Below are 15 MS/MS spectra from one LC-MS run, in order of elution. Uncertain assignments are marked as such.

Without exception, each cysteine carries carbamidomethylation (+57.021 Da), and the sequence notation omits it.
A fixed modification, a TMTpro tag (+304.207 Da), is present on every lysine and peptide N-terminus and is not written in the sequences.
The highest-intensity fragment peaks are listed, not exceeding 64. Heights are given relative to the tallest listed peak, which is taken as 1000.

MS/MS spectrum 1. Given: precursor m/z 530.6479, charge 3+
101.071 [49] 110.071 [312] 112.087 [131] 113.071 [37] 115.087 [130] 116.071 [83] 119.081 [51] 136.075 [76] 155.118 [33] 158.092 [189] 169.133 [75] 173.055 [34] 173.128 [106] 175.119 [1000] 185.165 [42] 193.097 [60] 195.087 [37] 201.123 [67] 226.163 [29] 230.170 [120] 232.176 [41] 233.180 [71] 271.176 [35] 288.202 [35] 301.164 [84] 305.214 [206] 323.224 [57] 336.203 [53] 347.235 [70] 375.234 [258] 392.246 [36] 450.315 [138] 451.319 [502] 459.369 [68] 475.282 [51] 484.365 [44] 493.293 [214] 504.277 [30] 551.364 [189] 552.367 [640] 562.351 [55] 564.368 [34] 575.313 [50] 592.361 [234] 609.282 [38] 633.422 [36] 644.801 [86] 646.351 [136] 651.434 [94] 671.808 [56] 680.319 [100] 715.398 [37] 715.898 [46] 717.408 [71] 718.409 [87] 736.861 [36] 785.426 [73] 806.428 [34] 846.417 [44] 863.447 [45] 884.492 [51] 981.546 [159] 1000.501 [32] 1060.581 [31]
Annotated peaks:
112.087: immonium R-NH3
158.092: y1-NH3
175.119: y1
271.176: y2-NH3
288.202: y2
305.214: tag ion
375.234: y3
392.246: b1
475.282: b2-H2O
493.293: b2
504.277: y4
564.368: a3
575.313: y5
592.361: b3
646.351: y6
785.426: y7-NH3
884.492: y8-NH3
981.546: y9-NH3
Match: STVPVRAAESIR
Match confidence: near certain, 99%
Also possible: n/a
Modified residues: only the fixed ones
Formula: C62[13C]7H121N19[15N]2O21
Explained intensity: 41%
Observed mass: 1588.922 Da
Order not shown by the fragments: P4-R6

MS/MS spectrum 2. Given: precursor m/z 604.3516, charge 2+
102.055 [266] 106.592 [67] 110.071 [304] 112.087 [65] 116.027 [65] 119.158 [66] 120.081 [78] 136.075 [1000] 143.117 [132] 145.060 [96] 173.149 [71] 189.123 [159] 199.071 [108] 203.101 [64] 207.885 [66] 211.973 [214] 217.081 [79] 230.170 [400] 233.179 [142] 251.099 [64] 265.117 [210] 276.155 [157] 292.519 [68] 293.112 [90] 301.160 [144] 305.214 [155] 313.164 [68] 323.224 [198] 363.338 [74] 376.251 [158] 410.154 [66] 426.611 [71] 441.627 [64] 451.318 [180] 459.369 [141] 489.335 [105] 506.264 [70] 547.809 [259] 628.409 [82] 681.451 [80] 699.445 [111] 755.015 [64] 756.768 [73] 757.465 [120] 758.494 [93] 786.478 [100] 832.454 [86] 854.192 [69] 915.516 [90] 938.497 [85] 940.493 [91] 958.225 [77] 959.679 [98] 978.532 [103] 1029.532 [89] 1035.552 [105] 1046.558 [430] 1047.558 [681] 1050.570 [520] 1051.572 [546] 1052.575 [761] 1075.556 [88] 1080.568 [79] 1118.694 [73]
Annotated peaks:
102.055: immonium E
112.087: immonium R-NH3
189.123: y2
276.155: y3
305.214: tag ion
376.251: b1
489.335: b2
628.409: b3-NH3
699.445: b4-NH3
786.478: b5-NH3
832.454: y8
915.516: b6-NH3
Match: ALRASESGI
Match confidence: very likely, 90%
Also possible: n/a
Modified residues: only the fixed ones
Formula: C45[13C]7H91N13[15N]2O17
Explained intensity: 14%
Observed mass: 1206.689 Da
Order not shown by the fragments: R3-E6, G8-I9

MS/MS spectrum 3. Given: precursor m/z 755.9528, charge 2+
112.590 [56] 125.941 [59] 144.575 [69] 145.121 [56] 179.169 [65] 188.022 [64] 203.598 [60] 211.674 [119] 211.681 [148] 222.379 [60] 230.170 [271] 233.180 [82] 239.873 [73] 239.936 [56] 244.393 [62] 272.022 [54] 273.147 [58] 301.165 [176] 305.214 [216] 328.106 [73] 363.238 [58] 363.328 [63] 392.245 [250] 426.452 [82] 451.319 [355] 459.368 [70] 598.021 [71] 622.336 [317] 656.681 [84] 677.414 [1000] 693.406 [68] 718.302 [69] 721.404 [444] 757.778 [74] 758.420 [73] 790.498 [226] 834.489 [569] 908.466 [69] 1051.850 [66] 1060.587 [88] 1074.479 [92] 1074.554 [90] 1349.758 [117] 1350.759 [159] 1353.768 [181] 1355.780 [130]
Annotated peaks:
305.214: tag ion
392.245: b1
451.319: y1
622.336: b3
677.414: y3
693.406: a4
721.404: b4
790.498: y4
834.489: b5
1060.587: b7
Match: STEVLPEK
Match confidence: near certain, 98%
Also possible: n/a
Modified residues: only the fixed ones
Formula: C55[13C]14H117N11[15N]4O21
Explained intensity: 52%
Observed mass: 1509.891 Da
Order not shown by the fragments: T2-E3, P6-E7

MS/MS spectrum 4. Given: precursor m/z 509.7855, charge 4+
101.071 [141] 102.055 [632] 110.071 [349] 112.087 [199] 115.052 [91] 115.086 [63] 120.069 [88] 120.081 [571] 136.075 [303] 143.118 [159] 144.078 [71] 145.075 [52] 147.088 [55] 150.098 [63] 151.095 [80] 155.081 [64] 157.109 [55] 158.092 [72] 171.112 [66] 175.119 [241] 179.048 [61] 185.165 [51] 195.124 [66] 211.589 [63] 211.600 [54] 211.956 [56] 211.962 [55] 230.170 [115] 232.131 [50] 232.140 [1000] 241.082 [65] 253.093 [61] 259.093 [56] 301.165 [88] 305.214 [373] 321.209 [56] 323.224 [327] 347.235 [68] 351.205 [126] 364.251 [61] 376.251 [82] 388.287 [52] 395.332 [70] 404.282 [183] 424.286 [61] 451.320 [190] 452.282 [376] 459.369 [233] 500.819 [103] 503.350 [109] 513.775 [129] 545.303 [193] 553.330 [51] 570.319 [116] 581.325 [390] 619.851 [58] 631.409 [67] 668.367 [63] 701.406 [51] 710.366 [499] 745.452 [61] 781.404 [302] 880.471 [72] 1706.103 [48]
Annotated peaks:
102.055: immonium E
112.087: immonium R-NH3
120.081: immonium F
143.118: int(AV-CO)
157.109: y1-H2O
158.092: y1-NH3
171.112: int(AV)
175.119: y1
232.140: y2
241.082: int(EE-H2O)
259.093: int(EE)
305.214: tag ion
351.205: y6++
424.286: a1
452.282: b1
513.775: y9-NH3++
545.303: y5
553.330: a2
570.319: y10-NH3++
581.325: b2
619.851: y11-NH3++
668.367: b9++
701.406: y6
710.366: b3
781.404: b4
880.471: b5
Match: FEEAVIARDRALEGR
Match confidence: near certain, 99%
Also possible: n/a
Modified residues: only the fixed ones
Formula: C82[13C]7H147N25[15N]2O27
Explained intensity: 61%
Observed mass: 2035.113 Da
Order not shown by the fragments: I6-D9, A11-E13

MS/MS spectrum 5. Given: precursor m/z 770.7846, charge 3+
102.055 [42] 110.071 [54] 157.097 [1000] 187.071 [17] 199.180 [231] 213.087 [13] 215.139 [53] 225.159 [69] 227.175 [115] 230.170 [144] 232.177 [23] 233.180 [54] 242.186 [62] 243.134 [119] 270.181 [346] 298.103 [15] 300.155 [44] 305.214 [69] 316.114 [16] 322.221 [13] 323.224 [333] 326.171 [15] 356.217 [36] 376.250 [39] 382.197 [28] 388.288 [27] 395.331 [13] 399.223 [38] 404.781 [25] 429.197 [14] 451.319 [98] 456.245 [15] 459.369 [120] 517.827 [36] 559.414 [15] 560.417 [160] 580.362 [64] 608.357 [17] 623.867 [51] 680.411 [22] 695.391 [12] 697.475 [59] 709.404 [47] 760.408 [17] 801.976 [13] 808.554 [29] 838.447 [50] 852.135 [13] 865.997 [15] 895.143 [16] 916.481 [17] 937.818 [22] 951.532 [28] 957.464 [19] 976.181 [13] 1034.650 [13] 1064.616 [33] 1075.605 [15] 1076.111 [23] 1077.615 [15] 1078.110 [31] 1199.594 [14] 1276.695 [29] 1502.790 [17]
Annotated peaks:
102.055: immonium E
305.214: tag ion
376.250: b1
404.781: b2++
451.319: y1
517.827: b4++
580.362: y2
623.867: b6++
680.411: b7++
709.404: y3
808.554: b2
838.447: y4
865.997: b10++
951.532: y5
1034.650: b4
1064.616: y6
1276.695: y8
1502.790: y10
Match: AKPEPDILEEEK
Match confidence: very likely, 90%
Also possible: n/a
Modified residues: only the fixed ones
Formula: C85[13C]21H175N17[15N]6O32
Explained intensity: 17%
Observed mass: 2309.332 Da
Order not shown by the fragments: P3-E4, P5-D6

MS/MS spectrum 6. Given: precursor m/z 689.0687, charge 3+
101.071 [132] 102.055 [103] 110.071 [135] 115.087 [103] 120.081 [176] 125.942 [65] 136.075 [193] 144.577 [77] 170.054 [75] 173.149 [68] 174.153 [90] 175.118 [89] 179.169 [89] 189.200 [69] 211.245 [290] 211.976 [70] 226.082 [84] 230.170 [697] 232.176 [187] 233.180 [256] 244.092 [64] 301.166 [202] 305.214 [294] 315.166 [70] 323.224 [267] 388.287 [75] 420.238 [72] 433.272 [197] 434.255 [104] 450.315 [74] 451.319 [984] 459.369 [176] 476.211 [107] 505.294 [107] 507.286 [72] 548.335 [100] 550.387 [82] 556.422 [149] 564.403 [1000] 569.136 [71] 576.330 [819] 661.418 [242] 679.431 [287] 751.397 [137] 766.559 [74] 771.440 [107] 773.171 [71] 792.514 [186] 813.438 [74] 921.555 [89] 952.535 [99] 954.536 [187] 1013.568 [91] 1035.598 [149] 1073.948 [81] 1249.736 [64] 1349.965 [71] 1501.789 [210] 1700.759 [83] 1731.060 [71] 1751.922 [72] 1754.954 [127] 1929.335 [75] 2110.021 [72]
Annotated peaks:
101.071: immonium Q
102.055: immonium E
305.214: tag ion
433.272: b1
451.319: y1
507.286: b6-NH3++
564.403: y2
661.418: y3-H2O
679.431: y3
751.397: b10++
771.440: b4-NH3
792.514: y4
921.555: y5
1013.568: b6-NH3
1035.598: y6
1501.789: b10
Match: QARQLENELDLK
Match confidence: near certain, 99%
Also possible: n/a
Modified residues: only the fixed ones
Formula: C77[13C]14H155N21[15N]4O28
Explained intensity: 39%
Observed mass: 2064.184 Da
Order not shown by the fragments: A2-E6

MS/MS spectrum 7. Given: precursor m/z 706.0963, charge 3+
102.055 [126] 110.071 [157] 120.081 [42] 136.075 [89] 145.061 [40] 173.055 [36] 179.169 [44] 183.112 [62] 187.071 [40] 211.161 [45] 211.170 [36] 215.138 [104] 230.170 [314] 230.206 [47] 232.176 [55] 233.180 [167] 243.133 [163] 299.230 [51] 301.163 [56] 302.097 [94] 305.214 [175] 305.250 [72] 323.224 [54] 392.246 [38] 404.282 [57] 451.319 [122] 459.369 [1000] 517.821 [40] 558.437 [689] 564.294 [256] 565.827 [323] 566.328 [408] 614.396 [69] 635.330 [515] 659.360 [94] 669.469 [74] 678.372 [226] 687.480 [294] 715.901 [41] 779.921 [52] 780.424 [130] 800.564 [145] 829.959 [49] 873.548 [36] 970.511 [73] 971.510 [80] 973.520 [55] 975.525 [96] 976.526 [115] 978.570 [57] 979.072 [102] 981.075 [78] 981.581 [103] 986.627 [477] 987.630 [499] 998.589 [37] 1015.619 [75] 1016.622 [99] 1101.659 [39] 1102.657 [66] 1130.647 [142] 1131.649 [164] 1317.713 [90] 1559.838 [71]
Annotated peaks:
102.055: immonium E
110.071: immonium H
305.214: tag ion
404.282: b1
451.319: y1
565.827: y7++
566.328: y7++ isotope
986.627: b7
987.630: b7 isotope
1130.647: y7
1131.649: y7 isotope
Match: VAVEAVIQSHLDVK
Match confidence: long shot, 35%
Also possible: HRGVLSALSRFHK, long shot, 10%; none of these, toss-up, 55%
The fragments do not clearly separate these candidates.
Observed mass: 2115.267 Da

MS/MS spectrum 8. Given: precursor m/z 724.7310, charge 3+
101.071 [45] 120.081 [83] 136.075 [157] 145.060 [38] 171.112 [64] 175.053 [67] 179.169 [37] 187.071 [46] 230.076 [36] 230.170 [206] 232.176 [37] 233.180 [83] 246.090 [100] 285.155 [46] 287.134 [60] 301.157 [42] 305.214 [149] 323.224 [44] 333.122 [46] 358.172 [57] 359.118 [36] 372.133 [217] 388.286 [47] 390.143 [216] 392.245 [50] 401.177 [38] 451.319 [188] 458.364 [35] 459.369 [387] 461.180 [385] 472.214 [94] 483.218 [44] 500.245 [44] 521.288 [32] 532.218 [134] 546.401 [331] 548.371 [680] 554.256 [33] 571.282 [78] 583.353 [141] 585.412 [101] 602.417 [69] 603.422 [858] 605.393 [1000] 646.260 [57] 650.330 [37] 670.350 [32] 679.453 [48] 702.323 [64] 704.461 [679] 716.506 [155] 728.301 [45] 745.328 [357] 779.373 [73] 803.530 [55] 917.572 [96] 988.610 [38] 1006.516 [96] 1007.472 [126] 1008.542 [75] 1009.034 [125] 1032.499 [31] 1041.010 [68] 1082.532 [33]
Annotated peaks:
120.081: immonium F
305.214: tag ion
392.245: b1
451.319: y1
521.288: b2
548.371: y2
583.353: y7++
650.330: b3
779.373: b4
Match: SEEEIDFLRSNPK
Match confidence: near certain, 99%
Also possible: n/a
Modified residues: only the fixed ones
Formula: C83[13C]14H156N20[15N]4O31
Explained intensity: 16%
Observed mass: 2171.171 Da
Order not shown by the fragments: I5-D6, F7-N11

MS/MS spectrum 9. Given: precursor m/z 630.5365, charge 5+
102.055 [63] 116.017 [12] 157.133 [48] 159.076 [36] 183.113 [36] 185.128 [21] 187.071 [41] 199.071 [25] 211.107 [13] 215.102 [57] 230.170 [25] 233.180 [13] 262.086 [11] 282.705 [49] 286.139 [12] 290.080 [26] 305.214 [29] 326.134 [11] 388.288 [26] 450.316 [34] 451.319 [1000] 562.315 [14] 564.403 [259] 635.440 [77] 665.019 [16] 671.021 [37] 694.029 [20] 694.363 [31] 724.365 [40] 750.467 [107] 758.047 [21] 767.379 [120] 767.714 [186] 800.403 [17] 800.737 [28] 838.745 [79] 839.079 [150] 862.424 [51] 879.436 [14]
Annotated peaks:
102.055: immonium E
157.133: int(AL-CO)
159.076: int(DA-CO)
185.128: int(AL)
187.071: int(DA)
215.102: int(VD)
262.086: int(TC)
282.705: y2++
286.139: int(VDA)
290.080: int(CE)
305.214: tag ion
451.319: y1
562.315: b2
564.403: y2
635.440: y3
671.021: b14+++
724.365: b15+++
750.467: y4
767.379: b16+++
767.714: b16+++ isotope
800.403: b17+++
800.737: b17+++ isotope
838.745: b18+++
839.079: b18+++ isotope
862.424: b19+++
879.436: b5
Match: QESTEYRRQVQSLTCEVDALK
Match confidence: very likely, 90%
Also possible: n/a
Modified residues: only the fixed ones
Formula: C121[13C]14H224N34[15N]4O45S
Explained intensity: 90%
Observed mass: 3147.646 Da
Order not shown by the fragments: Q1-E2, S3-E5, Y6-T14

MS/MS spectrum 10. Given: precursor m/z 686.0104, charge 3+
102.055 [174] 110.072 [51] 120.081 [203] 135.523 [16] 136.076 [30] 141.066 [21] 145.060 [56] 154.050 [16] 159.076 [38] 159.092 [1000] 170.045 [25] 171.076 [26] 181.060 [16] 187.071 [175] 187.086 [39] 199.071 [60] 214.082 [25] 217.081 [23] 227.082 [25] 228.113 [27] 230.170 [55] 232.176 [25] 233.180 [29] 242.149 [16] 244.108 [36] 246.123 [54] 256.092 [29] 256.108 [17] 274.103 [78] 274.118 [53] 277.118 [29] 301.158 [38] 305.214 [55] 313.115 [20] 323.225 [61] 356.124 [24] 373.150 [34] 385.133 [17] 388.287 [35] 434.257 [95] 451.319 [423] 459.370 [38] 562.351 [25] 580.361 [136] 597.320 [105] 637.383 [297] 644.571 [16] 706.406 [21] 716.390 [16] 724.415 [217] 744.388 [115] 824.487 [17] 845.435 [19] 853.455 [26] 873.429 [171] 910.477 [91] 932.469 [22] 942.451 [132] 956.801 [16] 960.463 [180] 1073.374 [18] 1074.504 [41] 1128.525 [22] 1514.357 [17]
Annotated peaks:
102.055: immonium E
120.081: immonium F
136.076: immonium Y
145.060: int(SG)
159.076: int(GE-CO)
159.092: immonium W
187.071: int(GE)
199.071: int(ES-H2O)
217.081: int(ES)
244.108: int(WG)
246.123: int(SW-CO)
256.092: int(GES-H2O)
256.108: int(SW-H2O)
274.103: int(GES)
274.118: int(SW)
277.118: int(FE)
305.214: tag ion
373.150: int(WGE)
434.257: b1
451.319: y1
562.351: y2-H2O
580.361: y2
597.320: b2
637.383: y3
706.406: y4-H2O
716.390: a3
724.415: y4
744.388: b3
845.435: a4
853.455: y5
873.429: b4
910.477: y6
932.469: a5
942.451: b5-H2O
960.463: b5
1128.525: b6-H2O
Match: EYFESWGESGEK
Match confidence: near certain, 99%
Also possible: n/a
Modified residues: only the fixed ones
Formula: C81[13C]14H136N16[15N]4O30
Explained intensity: 85%
Observed mass: 2055.009 Da
Order not shown by the fragments: none

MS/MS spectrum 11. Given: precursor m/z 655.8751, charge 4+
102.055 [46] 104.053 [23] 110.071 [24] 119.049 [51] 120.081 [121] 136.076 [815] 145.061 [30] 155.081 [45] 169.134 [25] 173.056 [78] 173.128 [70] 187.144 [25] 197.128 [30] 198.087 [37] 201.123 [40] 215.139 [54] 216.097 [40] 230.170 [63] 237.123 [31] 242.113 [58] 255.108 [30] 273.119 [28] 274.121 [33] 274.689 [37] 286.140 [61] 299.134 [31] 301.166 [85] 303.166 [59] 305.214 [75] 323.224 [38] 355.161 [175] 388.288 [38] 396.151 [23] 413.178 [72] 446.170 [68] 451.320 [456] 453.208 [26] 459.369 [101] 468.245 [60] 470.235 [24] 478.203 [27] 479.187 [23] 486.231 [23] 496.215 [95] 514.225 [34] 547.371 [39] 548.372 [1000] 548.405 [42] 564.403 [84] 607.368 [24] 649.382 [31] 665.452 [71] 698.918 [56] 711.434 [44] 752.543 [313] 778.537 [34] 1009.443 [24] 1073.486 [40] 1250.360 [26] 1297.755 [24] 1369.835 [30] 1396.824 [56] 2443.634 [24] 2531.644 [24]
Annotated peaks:
120.081: immonium F
136.076: immonium Y
145.061: int(GS)
155.081: int(PG)
169.134: int(VP-CO)
187.144: int(TL-CO)
197.128: int(VP)
198.087: int(NT-H2O)
215.139: int(TL)
216.097: int(NT)
242.113: int(PGS)
255.108: int(GNT-H2O)
273.119: int(GNT)
274.689: y2++
299.134: int(PGSG)
305.214: tag ion
413.178: int(PGSGN)
451.320: y1
514.225: int(PGSGNT)
548.372: y2
649.382: b8++
698.918: b9++
711.434: y3
1297.755: b8
1396.824: b9
Match: RTLLFTFNVPGSGNTYPK
Match confidence: very likely, 90%
Also possible: n/a
Modified residues: only the fixed ones
Formula: C109[13C]14H192N26[15N]4O32
Explained intensity: 60%
Observed mass: 2619.471 Da
Order not shown by the fragments: R1-N8, P10-T15

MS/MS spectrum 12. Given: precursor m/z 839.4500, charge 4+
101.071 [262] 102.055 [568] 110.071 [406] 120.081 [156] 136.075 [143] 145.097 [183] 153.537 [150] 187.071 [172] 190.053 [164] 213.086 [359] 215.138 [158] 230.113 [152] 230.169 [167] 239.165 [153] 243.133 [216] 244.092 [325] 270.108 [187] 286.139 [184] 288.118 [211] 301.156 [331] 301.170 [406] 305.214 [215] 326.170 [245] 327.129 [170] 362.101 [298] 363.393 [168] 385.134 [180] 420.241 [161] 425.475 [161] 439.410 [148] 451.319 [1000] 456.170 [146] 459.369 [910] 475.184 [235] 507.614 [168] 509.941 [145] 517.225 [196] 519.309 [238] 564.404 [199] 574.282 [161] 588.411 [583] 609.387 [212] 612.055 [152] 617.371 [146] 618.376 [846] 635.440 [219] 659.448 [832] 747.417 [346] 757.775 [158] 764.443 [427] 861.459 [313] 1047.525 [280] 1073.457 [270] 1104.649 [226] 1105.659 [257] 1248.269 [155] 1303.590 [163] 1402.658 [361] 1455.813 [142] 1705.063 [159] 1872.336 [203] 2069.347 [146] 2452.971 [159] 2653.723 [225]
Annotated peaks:
101.071: immonium Q
102.055: immonium E
270.108: int(GET-H2O)
288.118: int(GET)
305.214: tag ion
420.241: b1
451.319: y1
519.309: b2
564.404: y2
618.376: b3
635.440: y3
747.417: b4
861.459: b5
1047.525: b7
Match: DVVENGETADQTLSLMEQLRGEALK
Match confidence: very likely, 90%
Also possible: n/a
Modified residues: only the fixed ones
Formula: C130[13C]14H242N34[15N]4O50S
Explained intensity: 29%
Observed mass: 3353.771 Da
Order not shown by the fragments: G6-E7, T8-E22

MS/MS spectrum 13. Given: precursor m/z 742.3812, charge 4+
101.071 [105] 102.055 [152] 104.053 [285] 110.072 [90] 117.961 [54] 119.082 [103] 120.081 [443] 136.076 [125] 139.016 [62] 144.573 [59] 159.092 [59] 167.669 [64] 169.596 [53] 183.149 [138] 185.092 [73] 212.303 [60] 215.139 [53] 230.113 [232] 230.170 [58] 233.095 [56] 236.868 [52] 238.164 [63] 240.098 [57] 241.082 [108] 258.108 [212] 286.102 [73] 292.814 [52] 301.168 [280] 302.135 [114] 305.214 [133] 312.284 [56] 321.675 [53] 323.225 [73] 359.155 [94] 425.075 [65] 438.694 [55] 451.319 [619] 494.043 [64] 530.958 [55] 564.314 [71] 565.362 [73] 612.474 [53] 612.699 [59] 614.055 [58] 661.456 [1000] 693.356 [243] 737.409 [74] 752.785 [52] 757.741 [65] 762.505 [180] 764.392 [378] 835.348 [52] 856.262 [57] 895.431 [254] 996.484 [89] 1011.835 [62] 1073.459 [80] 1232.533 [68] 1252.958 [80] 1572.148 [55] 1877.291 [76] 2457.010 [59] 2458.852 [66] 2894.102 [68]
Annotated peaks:
101.071: immonium Q
102.055: immonium E
104.053: immonium M
120.081: immonium F
230.113: int(TQ)
233.095: int(MT)
240.098: int(QE-H2O)
258.108: int(QE)
302.135: int(VSD)
305.214: tag ion
359.155: int(TQE)
451.319: y1
564.314: b2
661.456: y3
693.356: b3
762.505: y4
764.392: b4
895.431: b5
996.484: b6
Match: MQEAMTQEVSDVFSDTTTPIK
Match confidence: very likely, 90%
Also possible: n/a
Modified residues: only the fixed ones
Formula: C115[13C]14H210N26[15N]4O44S2
Explained intensity: 59%
Observed mass: 2965.496 Da
Order not shown by the fragments: M1-Q2, Q7-T17, P19-I20

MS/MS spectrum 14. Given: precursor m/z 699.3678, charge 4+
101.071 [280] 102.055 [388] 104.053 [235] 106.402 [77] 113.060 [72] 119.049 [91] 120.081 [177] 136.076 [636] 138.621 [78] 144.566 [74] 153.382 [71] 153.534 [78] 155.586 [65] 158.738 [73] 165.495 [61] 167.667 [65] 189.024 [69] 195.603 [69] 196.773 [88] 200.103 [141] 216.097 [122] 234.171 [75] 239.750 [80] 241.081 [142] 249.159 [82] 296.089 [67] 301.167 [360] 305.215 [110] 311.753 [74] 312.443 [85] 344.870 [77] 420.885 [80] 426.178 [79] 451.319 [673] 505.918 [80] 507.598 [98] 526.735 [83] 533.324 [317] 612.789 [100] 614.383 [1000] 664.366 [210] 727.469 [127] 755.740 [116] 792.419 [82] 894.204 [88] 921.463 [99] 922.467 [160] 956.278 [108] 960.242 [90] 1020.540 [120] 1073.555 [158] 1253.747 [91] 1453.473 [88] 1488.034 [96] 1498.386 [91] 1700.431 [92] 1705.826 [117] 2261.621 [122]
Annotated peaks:
101.071: immonium Q
102.055: immonium E
104.053: immonium M
120.081: immonium F
136.076: immonium Y
200.103: int(AQ)
216.097: int(SQ)
305.215: tag ion
451.319: y1
533.324: b2
614.383: y2
664.366: b3
727.469: y3
792.419: b4
921.463: b5
1020.540: b6
1073.555: b7-H2O
Match: EVMQEVAQLSQFDEELYK
Match confidence: very likely, 90%
Also possible: n/a
Modified residues: only the fixed ones
Formula: C112[13C]14H198N24[15N]4O40S
Explained intensity: 56%
Observed mass: 2793.442 Da
Order not shown by the fragments: E1-V2, A7-E15

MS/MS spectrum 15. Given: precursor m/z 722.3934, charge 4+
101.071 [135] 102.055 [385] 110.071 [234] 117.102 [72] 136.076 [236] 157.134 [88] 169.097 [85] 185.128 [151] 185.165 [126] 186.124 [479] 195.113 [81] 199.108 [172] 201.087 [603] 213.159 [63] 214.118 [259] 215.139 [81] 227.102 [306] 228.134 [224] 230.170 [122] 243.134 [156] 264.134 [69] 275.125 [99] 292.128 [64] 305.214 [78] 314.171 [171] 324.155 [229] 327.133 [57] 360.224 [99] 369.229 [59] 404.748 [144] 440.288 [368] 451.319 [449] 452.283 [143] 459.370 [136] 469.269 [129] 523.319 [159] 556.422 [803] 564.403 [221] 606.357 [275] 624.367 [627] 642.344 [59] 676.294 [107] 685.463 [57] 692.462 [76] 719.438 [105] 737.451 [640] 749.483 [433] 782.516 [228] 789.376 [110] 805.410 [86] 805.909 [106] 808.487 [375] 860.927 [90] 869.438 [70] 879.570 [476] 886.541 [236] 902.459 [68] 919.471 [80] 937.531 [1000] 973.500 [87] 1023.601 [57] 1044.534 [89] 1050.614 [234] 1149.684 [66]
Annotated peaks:
101.071: immonium Q
102.055: immonium E
110.071: immonium H
136.076: immonium Y
157.134: int(LA-CO)
185.128: int(LA)
185.165: int(LV-CO)
201.087: int(AE)
213.159: int(LV)
215.139: int(TL)
228.134: int(VQ)
243.134: int(EL)
264.134: int(QY-CO)
275.125: int(HH)
292.128: int(QY)
305.214: tag ion
314.171: int(LAE)
327.133: int(YY)
451.319: y1
452.283: b1
523.319: b2
564.403: y2
606.357: b3-H2O
624.367: b3
642.344: y8++
692.462: y3
719.438: b4-H2O
737.451: b4
749.483: y4
805.410: y10++
805.909: y10++ isotope
808.487: b5
860.927: y11-NH3++
869.438: y11++
886.541: y5
937.531: b6
1023.601: y6
1050.614: b7
1149.684: b8
Match: FATLAELVQYYMEHHGQLK
Match confidence: near certain, 99%
Also possible: n/a
Modified residues: only the fixed ones
Formula: C121[13C]14H206N28[15N]4O35S
Explained intensity: 64%
Observed mass: 2885.544 Da
Order not shown by the fragments: M12-E13

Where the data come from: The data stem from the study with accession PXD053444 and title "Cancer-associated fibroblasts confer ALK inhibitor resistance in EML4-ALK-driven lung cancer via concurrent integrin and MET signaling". Sample from Homo sapiens. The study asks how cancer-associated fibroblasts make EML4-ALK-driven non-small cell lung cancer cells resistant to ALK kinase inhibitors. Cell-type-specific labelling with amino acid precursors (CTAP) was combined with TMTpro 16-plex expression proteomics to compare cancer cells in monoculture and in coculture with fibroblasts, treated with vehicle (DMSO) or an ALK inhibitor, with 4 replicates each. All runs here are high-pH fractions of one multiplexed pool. Sample details: run type: fraction series; extract: whole proteome (no phospho-enrichment); tmt channels: vehicle (DMSO) or ALK inhibitor (AL1), monoculture or coculture with fibroblasts, 4 replicates each; fraction: 11. The digestion used trypsin. MS2 spectra: HCD, acquired on Q Exactive.